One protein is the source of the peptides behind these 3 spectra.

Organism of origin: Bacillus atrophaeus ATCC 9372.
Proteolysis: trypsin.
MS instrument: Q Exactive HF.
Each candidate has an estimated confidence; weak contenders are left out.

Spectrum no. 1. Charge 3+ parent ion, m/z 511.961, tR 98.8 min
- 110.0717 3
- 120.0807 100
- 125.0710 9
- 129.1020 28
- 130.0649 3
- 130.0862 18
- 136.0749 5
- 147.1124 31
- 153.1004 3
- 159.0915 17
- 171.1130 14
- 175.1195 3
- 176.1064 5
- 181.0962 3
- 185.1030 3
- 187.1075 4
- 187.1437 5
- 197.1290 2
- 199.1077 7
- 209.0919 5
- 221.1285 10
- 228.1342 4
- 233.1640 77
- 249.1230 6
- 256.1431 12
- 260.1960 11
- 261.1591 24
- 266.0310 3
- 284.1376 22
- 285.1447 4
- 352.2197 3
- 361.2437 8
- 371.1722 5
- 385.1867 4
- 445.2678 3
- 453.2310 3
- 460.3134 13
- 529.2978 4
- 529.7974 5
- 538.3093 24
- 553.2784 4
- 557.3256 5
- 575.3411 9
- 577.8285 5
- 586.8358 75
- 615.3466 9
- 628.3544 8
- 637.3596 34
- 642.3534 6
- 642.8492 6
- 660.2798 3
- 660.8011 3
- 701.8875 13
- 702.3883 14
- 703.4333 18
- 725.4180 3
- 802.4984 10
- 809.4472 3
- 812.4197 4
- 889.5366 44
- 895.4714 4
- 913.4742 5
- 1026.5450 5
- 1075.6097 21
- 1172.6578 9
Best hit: LFTPWSVKDVTIK
Reliability: 99%
Fragment annotation:
| m/z | ion |
|---|---|
| 147.1124 | y1+ |
| 260.1960 | y2+ |
| 361.2437 | y3+ |
| 460.3134 | y4+ |
| 575.3411 | y5+ |
| 703.4333 | y6+ |
| 352.2197 | y6++ |
| 802.4984 | y7+ |
| 889.5366 | y8+ |
| 445.2678 | y8++ |
| 1075.6097 | y9+ |
| 538.3093 | y9++ |
| 1172.6578 | y10+ |
| 586.8358 | y10++ |
| 637.3596 | y11++ |
| 261.1591 | b2+ |
| 129.1020 | y1-H2O+ |
| 130.0862 | y1-NH3+ |
| 557.3256 | y5-H2O+ |
| 529.7974 | y9-NH3++ |
| 577.8285 | y10-H2O++ |
| 628.3544 | y11-H2O++ |
| 701.8875 | y12-H2O++ |
| 233.1640 | a2+ |
| 171.1130 | int. TP-CO |
| 181.0962 | int. TP-H2O |
| 187.1075 | int. SV |
| 199.1077 | int. TP |
| 221.1285 | int. FT-CO |
| 249.1230 | int. FT |
| 256.1431 | int. PW-CO |
| 284.1376 | int. PW |
| 371.1722 | int. PWS |
| 385.1867 | int. TPW |
| 120.0807 | imm. F |
| 159.0915 | imm. W |
| 702.3883 | y12-H2O++ isotope |

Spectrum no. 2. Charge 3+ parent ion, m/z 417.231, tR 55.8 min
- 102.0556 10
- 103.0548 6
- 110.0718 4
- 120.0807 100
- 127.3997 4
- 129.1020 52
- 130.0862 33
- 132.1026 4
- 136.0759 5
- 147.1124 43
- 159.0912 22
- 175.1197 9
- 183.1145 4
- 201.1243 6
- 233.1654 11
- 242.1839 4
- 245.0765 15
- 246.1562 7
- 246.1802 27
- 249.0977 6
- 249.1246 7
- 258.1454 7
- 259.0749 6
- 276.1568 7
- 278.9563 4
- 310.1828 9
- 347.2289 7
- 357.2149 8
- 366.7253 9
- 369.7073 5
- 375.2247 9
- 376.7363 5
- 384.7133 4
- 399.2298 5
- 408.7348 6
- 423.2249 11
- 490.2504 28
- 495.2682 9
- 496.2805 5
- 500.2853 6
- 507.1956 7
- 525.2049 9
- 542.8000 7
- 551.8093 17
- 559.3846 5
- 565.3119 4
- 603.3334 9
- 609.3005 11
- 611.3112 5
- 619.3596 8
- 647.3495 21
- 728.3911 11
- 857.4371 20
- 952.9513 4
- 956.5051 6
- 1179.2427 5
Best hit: FLRETIDEVK
Reliability: 99%
Fragment annotation:
| m/z | ion |
|---|---|
| 147.1124 | y1+ |
| 246.1802 | y2+ |
| 375.2247 | y3+ |
| 490.2504 | y4+ |
| 603.3334 | y5+ |
| 495.2682 | y8++ |
| 551.8093 | y9++ |
| 647.3495 | b5+ |
| 129.1020 | y1-H2O+ |
| 130.0862 | y1-NH3+ |
| 357.2149 | y3-H2O+ |
| 542.8000 | y9-H2O++ |
| 233.1654 | a2+ |
| 619.3596 | a5+ |
| 245.0765 | int. DE |
| 500.2853 | int. LRET |
| 102.0556 | imm. E |
| 120.0807 | imm. F |

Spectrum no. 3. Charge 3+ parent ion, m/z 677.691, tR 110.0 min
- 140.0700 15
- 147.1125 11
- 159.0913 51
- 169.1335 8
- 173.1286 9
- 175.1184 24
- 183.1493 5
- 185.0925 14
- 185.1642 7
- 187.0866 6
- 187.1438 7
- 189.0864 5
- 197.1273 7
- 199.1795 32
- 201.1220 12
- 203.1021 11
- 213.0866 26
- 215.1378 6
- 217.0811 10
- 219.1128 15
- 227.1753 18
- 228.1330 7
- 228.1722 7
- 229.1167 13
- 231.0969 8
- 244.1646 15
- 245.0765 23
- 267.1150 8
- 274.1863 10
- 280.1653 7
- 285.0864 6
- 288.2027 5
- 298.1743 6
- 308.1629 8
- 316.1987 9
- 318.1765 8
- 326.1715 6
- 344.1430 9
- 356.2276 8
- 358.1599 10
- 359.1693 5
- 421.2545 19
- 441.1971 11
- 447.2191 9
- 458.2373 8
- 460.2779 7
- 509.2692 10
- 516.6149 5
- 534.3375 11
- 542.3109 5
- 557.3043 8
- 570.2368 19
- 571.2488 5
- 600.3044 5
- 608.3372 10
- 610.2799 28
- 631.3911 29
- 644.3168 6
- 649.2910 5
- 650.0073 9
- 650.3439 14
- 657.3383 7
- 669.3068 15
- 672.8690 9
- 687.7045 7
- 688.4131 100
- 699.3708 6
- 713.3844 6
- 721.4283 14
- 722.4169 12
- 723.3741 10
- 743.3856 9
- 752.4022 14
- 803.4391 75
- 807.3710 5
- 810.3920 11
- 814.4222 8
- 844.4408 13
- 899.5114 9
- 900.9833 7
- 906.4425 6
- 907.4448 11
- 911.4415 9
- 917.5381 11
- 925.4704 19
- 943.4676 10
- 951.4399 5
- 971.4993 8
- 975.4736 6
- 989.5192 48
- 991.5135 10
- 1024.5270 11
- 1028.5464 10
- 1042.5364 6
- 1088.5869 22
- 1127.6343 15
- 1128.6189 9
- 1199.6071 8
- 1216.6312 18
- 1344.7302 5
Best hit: ETIDEVKQVWDGPLFVR
Reliability: 99%
Fragment annotation:
| m/z | ion |
|---|---|
| 175.1184 | y1+ |
| 274.1863 | y2+ |
| 421.2545 | y3+ |
| 534.3375 | y4+ |
| 631.3911 | y5+ |
| 316.1987 | y5++ |
| 688.4131 | y6+ |
| 803.4391 | y7+ |
| 989.5192 | y8+ |
| 1088.5869 | y9+ |
| 1344.7302 | y11+ |
| 672.8690 | y11++ |
| 844.4408 | y14++ |
| 900.9833 | y15++ |
| 231.0969 | b2+ |
| 943.4676 | b8+ |
| 1042.5364 | b9+ |
| 971.4993 | y8-H2O+ |
| 1199.6071 | y10-NH3+ |
| 213.0866 | b2-H2O+ |
| 326.1715 | b3-H2O+ |
| 441.1971 | b4-H2O+ |
| 570.2368 | b5-H2O+ |
| 669.3068 | b6-H2O+ |
| 1024.5270 | b9-H2O+ |
| 203.1021 | a2+ |
| 187.1438 | int. TI-CO |
| 197.1273 | int. TI-H2O |
| 201.1220 | int. ID-CO |
| 215.1378 | int. TI |
| 217.0811 | int. DE-CO |
| 228.1330 | int. QV |
| 228.1722 | int. VK |
| 229.1167 | int. ID |
| 245.0765 | int. DE |
| 344.1430 | int. DEV |
| 356.2276 | int. VKQ |
| 358.1599 | int. IDE |
| 542.3109 | int. KQVW |
| 159.0913 | imm. W |

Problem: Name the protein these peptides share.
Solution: NADPH dehydrogenase (namA, A0ABM5LYM7).

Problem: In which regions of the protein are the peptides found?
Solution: LFTPWSVKDVTIK (5-17), FLRETIDEVK (196-205), ETIDEVKQVWDGPLFVR (199-215).

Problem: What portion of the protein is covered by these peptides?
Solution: The protein has 338 residues and they cover 33 of them (10%).